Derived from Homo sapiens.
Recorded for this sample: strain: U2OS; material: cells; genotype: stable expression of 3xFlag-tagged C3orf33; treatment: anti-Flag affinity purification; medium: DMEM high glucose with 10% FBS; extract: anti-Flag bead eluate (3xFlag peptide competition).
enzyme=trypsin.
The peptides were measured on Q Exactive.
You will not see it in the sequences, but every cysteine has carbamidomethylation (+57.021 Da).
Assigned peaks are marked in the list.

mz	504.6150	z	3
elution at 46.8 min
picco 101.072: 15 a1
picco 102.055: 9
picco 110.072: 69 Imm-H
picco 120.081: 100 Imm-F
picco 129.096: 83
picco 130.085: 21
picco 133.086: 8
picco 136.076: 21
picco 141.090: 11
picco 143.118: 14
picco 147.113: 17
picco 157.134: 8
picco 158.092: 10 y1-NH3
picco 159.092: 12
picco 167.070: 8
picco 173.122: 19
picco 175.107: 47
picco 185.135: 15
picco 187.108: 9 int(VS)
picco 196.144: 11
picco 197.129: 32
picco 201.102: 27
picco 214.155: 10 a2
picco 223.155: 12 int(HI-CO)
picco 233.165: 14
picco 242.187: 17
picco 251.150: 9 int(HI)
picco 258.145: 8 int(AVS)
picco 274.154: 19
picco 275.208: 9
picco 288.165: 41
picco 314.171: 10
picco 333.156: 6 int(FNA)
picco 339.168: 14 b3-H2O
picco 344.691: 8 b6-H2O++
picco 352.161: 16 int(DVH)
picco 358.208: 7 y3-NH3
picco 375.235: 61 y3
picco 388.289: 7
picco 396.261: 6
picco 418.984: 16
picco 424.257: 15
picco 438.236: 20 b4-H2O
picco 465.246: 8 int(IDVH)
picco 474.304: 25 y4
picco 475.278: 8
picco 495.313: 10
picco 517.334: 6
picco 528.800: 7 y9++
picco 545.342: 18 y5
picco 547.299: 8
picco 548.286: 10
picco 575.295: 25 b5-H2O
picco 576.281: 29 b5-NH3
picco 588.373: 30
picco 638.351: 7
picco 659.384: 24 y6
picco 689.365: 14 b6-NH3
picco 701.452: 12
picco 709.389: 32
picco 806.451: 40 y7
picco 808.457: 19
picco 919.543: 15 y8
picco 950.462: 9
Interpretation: QIDVHIFNAVSLR
Estimated probability: 99%
PTMs: none; Monoisotopic mass: 1510.8256 Da; Matched intensity: 46%; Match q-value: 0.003; Measured neutral mass: 1510.823 Da